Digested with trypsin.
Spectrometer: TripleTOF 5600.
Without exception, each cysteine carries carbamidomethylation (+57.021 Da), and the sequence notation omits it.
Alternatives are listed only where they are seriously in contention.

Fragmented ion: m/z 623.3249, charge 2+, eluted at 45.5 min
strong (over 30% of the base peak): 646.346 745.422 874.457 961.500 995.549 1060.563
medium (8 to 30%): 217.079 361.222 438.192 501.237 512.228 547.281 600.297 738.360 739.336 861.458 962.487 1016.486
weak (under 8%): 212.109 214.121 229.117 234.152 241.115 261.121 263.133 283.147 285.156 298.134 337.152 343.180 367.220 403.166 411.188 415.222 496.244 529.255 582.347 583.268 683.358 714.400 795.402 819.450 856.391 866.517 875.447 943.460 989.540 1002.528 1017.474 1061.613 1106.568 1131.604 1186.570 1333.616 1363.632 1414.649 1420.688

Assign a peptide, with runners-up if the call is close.
ANVSEVVADSVR, 99%

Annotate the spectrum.
214.121: int(NV) | 229.117: int(EV) | 285.156: b3 | 361.222: y3 | 415.222: int(VSEV) | 501.237: b5 | 547.281: y5 | 583.268: b6-NH3 | 600.297: b6 | 646.346: y6 | 745.422: y7 | 874.457: y8 | 961.500: y9 | 1060.563: y10